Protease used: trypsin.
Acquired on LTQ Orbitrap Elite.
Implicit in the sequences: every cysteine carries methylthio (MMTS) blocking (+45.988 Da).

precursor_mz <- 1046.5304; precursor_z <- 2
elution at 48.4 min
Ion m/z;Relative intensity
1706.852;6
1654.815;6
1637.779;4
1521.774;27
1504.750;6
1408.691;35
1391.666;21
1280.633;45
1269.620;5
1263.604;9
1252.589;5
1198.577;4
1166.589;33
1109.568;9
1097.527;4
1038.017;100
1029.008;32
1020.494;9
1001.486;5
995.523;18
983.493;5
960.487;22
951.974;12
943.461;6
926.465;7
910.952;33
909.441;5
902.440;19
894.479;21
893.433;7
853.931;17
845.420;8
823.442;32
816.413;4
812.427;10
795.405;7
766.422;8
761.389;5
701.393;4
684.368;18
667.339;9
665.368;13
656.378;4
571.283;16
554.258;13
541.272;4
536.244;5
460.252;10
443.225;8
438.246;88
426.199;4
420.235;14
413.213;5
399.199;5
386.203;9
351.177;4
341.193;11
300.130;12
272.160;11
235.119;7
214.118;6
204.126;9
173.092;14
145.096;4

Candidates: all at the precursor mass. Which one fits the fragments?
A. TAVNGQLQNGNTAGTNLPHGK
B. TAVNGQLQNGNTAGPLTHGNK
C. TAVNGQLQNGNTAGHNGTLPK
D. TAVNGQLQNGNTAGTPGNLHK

A fits best. The b and y ion matches total 30 for A, 26 for B, 26 for C and 27 for D.

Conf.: 99%
Assigned peaks: y3 = 341.193, y4 = 438.246, y6 = 665.368, y7 = 766.422, y8 = 823.442, y9 = 894.479, y10 = 995.523, y11 = 1109.568, y12 = 1166.589, y13 = 1280.633, y14 = 1408.691, y15 = 1521.774, y15(2+) = 761.389, y17 = 1706.852, y17(2+) = 853.931, y18(2+) = 910.952, y19(2+) = 960.487, b2 = 173.092, b3 = 272.160, b4 = 386.203, b5 = 443.225, b6 = 571.283, b7 = 684.368, b8 = 812.427, b9 = 926.465, b10 = 983.493, b11 = 1097.527, b12 = 1198.577, b13 = 1269.620, b17 = 1654.815, y4-H2O = 420.235, y13-NH3 = 1263.604, y14-NH3 = 1391.666, y15-NH3 = 1504.750, y16-H2O(2+) = 816.413, y17-NH3(2+) = 845.420, y18-NH3(2+) = 902.440, y19-NH3(2+) = 951.974, b5-NH3 = 426.199, b6-NH3 = 554.258, b7-NH3 = 667.339, b8-NH3 = 795.405, b9-NH3 = 909.441, b13-NH3 = 1252.589, b17-NH3 = 1637.779, a2 = 145.096, parent-NH3(2+) = 1038.017, int VN = 214.118, int PH = 235.119, int NGQ = 300.130, int VNGQ = 399.199, int NGQL = 413.213